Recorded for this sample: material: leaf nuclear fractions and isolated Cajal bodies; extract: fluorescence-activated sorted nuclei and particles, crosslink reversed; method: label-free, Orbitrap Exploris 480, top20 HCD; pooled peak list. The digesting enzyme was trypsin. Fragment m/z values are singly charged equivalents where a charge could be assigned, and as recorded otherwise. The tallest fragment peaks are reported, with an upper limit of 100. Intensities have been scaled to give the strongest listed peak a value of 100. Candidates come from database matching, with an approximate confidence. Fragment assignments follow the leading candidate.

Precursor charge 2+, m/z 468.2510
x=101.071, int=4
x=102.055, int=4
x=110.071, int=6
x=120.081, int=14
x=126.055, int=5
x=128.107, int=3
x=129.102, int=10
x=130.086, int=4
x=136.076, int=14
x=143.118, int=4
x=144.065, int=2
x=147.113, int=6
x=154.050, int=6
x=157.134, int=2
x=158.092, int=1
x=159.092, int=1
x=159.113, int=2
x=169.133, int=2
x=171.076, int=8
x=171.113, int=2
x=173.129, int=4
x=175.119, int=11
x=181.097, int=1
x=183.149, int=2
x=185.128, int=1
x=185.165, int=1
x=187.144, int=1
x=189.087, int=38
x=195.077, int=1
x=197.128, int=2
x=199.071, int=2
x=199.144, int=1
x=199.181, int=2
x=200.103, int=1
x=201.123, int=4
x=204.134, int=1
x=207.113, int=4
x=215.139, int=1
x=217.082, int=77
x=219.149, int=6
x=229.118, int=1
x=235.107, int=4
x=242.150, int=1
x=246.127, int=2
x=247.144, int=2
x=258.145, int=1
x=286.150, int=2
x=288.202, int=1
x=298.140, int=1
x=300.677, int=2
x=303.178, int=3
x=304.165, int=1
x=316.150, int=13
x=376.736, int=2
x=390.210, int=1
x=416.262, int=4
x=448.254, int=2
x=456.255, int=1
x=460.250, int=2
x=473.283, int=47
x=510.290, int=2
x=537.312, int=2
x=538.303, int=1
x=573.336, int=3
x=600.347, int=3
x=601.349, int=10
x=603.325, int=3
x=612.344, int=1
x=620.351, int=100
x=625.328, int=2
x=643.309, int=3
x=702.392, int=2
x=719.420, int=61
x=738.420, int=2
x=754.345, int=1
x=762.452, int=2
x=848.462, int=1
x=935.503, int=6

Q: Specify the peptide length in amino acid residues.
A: Residue count: 8.

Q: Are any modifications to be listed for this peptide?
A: No, none to report.

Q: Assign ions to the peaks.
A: 175.119 is y1 +R, 303.178 is y2 +Q, 416.262 is y3 +L, 473.283 is y4 +G, 620.351 is y5 +F, 719.420 is y6 +V, 848.462 is y7 +E, 217.082 is b2 +SE, 316.150 is b3 +V, 158.092 is y1-NH3, 286.150 is y2-NH3, 456.255 is y4-NH3, 603.325 is y5-NH3, 702.392 is y6-NH3, 199.071 is b2-H2O, 298.140 is b3-H2O, 189.087 is a2, 143.118 is int GL-CO, 171.113 is int GL, 201.123 is int EV-CO, 219.149 is int VF-CO, 229.118 is int EV, 242.150 is int LQ, 247.144 is int VF, 304.165 is int VFG, 101.071 is imm. Q, 102.055 is imm. E, 120.081 is imm. F

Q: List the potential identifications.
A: SEVFGLQR (confidence 0.99)

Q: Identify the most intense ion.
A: The ion observed at m/z 620.351 is y5. It represents the last 5 residues (FGLQR), charge 1+.

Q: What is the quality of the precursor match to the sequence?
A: The m/z calculates to 468.2509, so the error is +0.2 ppm.